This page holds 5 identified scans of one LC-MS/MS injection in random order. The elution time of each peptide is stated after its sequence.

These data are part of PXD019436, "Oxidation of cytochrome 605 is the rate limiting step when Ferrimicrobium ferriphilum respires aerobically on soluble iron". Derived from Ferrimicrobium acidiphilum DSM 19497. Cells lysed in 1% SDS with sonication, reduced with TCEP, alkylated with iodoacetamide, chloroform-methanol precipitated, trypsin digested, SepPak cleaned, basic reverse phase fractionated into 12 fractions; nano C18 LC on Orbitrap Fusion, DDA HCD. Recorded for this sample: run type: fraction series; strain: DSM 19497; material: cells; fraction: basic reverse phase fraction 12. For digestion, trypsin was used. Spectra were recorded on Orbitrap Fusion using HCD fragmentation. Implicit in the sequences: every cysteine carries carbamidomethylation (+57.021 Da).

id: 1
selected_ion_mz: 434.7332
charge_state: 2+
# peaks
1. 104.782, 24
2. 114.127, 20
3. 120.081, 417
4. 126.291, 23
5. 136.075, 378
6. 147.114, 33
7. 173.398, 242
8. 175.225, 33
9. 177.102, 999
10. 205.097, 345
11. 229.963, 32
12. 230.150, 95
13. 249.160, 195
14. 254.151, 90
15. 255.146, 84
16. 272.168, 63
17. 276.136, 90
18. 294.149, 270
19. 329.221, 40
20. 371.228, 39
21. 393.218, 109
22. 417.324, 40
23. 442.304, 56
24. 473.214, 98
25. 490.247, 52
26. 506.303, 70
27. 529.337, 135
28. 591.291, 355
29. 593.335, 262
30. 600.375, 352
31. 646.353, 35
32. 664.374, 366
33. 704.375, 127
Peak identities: 147.114 [y1+ +K], 294.149 [y2+ +M(+15.99)], 393.218 [y3+ +V], 506.303 [y4+ +L], 593.335 [y5+ +S], 664.374 [y6+ +A], 205.097 [b2+ +GF], 276.136 [b3+ +A], 230.150 [y2-CH4SO+], 329.221 [y3-CH4SO+], 442.304 [y4-CH4SO+], 529.337 [y5-CH4SO+], 600.375 [y6-CH4SO+], 177.102 [a2+], 371.228 [ASLV internal], 120.081 [immonium F]
What it could be: {"GFASLVM(+15.99)K": "very strong"}
Recorded at 26.2 min

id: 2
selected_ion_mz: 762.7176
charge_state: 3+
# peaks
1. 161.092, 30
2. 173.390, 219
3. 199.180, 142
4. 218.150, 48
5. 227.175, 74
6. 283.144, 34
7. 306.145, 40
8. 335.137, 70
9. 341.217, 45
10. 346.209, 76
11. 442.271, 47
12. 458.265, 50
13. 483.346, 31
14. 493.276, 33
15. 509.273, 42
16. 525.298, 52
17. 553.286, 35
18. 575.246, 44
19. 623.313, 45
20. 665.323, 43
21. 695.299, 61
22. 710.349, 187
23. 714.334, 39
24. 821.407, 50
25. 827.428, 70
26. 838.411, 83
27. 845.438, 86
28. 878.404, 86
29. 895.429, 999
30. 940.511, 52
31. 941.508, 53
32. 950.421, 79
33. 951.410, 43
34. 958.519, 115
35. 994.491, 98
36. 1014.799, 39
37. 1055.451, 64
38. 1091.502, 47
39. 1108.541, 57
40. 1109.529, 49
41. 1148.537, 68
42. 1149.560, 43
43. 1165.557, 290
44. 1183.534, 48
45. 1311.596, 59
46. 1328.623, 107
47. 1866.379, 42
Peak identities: 218.150 [y2+ +AK], 346.209 [y4+ +GA], 509.273 [y5+ +Y], 623.313 [y6+ +N], 710.349 [y7+ +S], 838.411 [y8+ +Q], 895.429 [y9+ +G], 994.491 [y10+ +V], 1108.541 [y11+ +N], 1165.557 [y12+ +G], 1328.623 [y13+ +Y], 227.175 [b2+ +II], 341.217 [b3+ +N], 442.271 [b4+ +T], 845.438 [b9+], 958.519 [b10+ +I], 878.404 [y9-NH3+], 1091.502 [y11-NH3+], 1148.537 [y12-NH3+], 1311.596 [y13-NH3+], 525.298 [b5-H2O+], 827.428 [b9-H2O+], 940.511 [b10-H2O+], 941.508 [b10-NH3+], 199.180 [a2+], 335.137 [YGN internal]
What it could be: {"IINTTSASGIYGNVGQSNYGAAK": "very strong"}
Recorded at 43.0 min

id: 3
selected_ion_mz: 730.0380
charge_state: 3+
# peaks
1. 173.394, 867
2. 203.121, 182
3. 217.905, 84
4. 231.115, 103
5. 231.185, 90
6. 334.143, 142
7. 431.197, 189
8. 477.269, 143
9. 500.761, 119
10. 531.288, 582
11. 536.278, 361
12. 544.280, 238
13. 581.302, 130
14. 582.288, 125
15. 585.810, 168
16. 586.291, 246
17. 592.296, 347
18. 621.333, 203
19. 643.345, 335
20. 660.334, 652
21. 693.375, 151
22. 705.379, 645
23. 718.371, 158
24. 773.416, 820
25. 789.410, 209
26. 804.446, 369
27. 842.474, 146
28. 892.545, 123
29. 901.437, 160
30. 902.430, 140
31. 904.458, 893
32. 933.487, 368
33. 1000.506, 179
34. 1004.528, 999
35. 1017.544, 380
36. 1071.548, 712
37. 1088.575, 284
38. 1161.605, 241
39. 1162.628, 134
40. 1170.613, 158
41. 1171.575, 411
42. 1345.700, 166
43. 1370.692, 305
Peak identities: 531.288 [y5+], 660.334 [y6+ +E], 773.416 [y7+ +L], 904.458 [y8+ +M], 1017.544 [y9+ +I], 1088.575 [y10+ +A], 231.115 [b2+ +MV], 431.197 [b4+ +EA], 544.280 [b5+ +L], 643.345 [b6+ +V], 901.437 [b8+ +EE], 1171.575 [b11+ +AQA], 1000.506 [y9-NH3+], 500.761 [y9-NH3++], 1071.548 [y10-NH3+], 536.278 [y10-NH3++], 203.121 [a2+]
What it could be: {"MVEALVEEAQAIMLEGVEAR": "very strong"}
Recorded at 62.4 min

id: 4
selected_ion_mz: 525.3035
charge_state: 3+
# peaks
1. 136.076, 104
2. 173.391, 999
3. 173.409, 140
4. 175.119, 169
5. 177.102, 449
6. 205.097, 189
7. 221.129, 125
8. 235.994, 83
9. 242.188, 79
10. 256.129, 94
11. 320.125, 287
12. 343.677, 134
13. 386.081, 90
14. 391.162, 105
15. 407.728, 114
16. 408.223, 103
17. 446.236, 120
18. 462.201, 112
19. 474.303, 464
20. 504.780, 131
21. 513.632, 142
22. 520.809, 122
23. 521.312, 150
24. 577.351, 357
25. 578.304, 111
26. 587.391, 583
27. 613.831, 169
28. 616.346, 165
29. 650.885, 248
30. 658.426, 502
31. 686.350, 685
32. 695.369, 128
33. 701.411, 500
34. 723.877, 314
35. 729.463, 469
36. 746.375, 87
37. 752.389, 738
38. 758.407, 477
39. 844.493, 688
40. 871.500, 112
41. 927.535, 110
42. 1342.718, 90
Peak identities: 175.119 [y1+ +R], 686.350 [y6+], 343.677 [y6++], 407.728 [y7++ +K], 927.535 [y8+ +L], 520.809 [y9++ +I], 577.351 [y10++ +I], 650.885 [y11++ +F], 701.411 [y12++ +T], 256.129 [b3-H2O+], 521.312 [y9++ isotope]
What it could be: {"ATTFIILKPDAVER": "very strong"}
Apparently also in the isolation window: GFDAALSLVR (2+), giving 205.097 [b2+], 320.125 [b3+], 391.162 [b4+], 462.201 [b5+], 474.303 [y4+], 587.391 [y5+], 658.426 [y6+], 729.463 [y7+], 844.493 [y8+]
Recorded at 58.4 min

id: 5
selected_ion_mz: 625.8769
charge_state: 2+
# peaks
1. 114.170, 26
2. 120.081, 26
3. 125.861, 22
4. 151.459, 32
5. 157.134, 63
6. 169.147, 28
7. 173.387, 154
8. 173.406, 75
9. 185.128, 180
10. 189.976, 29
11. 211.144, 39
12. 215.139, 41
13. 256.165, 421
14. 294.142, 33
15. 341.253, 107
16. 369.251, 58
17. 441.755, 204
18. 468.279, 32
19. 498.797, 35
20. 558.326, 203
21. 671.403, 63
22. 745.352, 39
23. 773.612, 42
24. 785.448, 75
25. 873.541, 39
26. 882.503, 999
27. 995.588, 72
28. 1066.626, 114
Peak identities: 558.326 [y5+], 671.403 [y6+ +L], 785.448 [y7+ +N], 882.503 [y8+ +P], 441.755 [y8++], 995.588 [y9+ +L], 1066.626 [y10+ +A], 185.128 [b2+ +LA], 256.165 [b3+ +A], 369.251 [b4+ +L], 157.134 [a2+], 341.253 [a4+], 211.144 [LP internal]
What it could be: {"LAALPNLPSQVK": "very strong"}
Recorded at 47.4 min